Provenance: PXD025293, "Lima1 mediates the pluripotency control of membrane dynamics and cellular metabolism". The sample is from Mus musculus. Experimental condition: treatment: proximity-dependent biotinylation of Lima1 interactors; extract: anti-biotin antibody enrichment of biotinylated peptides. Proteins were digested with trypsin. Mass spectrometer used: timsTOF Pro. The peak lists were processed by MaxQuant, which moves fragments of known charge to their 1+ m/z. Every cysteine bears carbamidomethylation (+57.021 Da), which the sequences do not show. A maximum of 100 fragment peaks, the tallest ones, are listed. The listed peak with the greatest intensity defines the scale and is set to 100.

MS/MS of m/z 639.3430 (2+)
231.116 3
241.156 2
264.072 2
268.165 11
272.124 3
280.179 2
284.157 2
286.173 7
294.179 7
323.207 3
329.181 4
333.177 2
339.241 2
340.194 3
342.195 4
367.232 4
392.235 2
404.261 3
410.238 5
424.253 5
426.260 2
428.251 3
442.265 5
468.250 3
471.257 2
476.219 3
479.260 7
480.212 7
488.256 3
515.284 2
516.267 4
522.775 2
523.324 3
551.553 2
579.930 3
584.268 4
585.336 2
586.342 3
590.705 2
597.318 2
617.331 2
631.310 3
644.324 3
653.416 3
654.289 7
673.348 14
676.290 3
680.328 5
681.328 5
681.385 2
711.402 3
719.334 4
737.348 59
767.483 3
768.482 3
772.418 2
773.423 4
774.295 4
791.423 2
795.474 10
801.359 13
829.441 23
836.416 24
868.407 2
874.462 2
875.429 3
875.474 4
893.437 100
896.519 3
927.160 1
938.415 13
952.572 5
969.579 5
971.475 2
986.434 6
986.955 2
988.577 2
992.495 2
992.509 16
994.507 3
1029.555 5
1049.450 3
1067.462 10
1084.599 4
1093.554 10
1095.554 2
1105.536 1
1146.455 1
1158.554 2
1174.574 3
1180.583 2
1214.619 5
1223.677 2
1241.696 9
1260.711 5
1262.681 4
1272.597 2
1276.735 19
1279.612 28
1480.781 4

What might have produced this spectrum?
ALTVGVGTVM[Oxidation]DAK (0.99)

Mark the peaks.
b3-18	268.165
b3	286.173
y3	333.177
b4-18	367.232
b5-18	424.253
b5	442.265
y4	480.212
y5-64	515.284
b6-18	523.324
y7-64	673.348
y6	680.328
b8-18	681.385
y7-18	719.334
y7	737.348
y8-64	772.418
y9-64	829.441
y8	836.416
y9-18	875.429
y9	893.437
y10	992.509
y11-64	1029.555
y11	1093.554

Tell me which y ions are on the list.
y3, y4, y6, y7, y8, y9, y10 and y11.

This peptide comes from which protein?
Glucosamine-6-phosphate deaminase 1 (Gnpda1, O88958), residues 185 to 197.

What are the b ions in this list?
b3 and b5.